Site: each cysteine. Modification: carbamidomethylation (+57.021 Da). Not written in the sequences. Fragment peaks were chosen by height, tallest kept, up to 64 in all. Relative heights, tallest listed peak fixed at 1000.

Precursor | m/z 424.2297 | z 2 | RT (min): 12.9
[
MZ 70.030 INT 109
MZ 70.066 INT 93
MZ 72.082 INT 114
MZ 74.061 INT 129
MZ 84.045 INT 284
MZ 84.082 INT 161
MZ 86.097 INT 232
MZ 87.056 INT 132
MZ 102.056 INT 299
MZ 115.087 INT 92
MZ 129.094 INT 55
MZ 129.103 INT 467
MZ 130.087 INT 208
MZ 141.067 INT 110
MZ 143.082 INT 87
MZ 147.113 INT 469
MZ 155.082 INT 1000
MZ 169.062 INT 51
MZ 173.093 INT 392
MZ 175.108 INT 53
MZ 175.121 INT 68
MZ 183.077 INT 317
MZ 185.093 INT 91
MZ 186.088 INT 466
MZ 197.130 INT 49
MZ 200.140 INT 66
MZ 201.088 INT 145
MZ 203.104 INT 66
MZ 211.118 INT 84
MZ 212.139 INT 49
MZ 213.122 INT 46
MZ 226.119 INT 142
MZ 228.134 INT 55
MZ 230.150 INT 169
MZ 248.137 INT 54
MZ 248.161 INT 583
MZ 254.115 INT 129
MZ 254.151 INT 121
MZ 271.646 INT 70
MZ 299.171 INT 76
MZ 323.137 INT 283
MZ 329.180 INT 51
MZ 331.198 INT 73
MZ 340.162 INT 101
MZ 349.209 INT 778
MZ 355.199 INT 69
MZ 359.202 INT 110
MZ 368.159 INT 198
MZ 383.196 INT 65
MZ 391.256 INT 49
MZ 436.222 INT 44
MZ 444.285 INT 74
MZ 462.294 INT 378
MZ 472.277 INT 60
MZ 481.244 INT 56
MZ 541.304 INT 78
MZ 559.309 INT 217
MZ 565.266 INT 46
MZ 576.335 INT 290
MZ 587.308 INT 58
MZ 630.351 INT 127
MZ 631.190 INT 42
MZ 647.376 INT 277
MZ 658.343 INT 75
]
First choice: EAANITTK
Reliability: secure, 99%
Other possibilities: none in contention
Intensity explained: 70%
Backbone bonds with an ion: 6 of 7
Taxon: Gibberella zeae
Precursor neutral mass: 846.445 Da
Order taken from the database: E1-A2
Matched peaks: 74.061 = immonium T, 84.045 = immonium E-H2O, 84.082 = immonium K-NH3, 86.097 = immonium L/I, 87.056 = immonium N, 102.056 = a1+, 115.087 = int. AA-CO, 129.103 = y1-H2O+, 130.087 = y1-NH3+, 143.082 = int. AA, 147.113 = y1+, 173.093 = a2+, 175.108 = int. TT-CO, 183.077 = b2-H2O+, 185.093 = int. TT-H2O, 186.088 = int. AN, 200.140 = int. NI-CO, 201.088 = b2+, 203.104 = int. TT, 228.134 = int. NI, 230.150 = y2-H2O+, 248.161 = y2+, 254.115 = b3-H2O+, 299.171 = int. ANI, 329.180 = int. NIT, 331.198 = y3-H2O+, 349.209 = y3+, 368.159 = b4-H2O+, 444.285 = y4-H2O+, 462.294 = y4+, 481.244 = b5-H2O+, 559.309 = y5-NH3+, 576.335 = y5+, 630.351 = y6-NH3+, 647.376 = y6+

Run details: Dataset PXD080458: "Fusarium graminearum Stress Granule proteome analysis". The sample was prepared from Fusarium graminearum. Experimental condition: extract: stress granule-enriched fraction. Digestion was done with trypsin. MS/MS acquired on Q Exactive.